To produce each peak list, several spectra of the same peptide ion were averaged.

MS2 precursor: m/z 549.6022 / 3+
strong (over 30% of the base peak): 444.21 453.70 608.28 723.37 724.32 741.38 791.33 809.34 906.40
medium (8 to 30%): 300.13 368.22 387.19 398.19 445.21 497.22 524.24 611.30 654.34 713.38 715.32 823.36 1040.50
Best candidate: AKPAAASGSPW[Oxidation]YGPDR (confidence 99%)
Modified residues: oxidation on W11
Calculated monoisotopic mass: 1645.7849 Da
Explained intensity: 84%
Backbone bonds with an ion: 8 of 15
Protein: Chlorophyll a-b binding protein, chloroplastic (P06671)
Taxon: Zea mays
Order taken from the database: A1-K2, P3-A4, A5-G8, P14-R16
Interpreted peaks: 741.38 (b9); 444.21 (y4); 453.70 (y7^2+); 906.40 (y7); 791.33 (y6-18); 809.34 (y6); 723.37 (b9-18); 724.32 (y14^2+); 715.32 (y14-18^2+); 387.19 (y3); 654.34 (b8); 445.21 (y4 iso1); 300.13 (int. PW[Oxidation]); 1040.50 (b11); 368.22 (b4); 497.22 (y8^2+); 713.38 (a9); 398.19 (int. PAAAS)

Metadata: In terms of species, the sample is from Zea mays. Fragmentation: CID.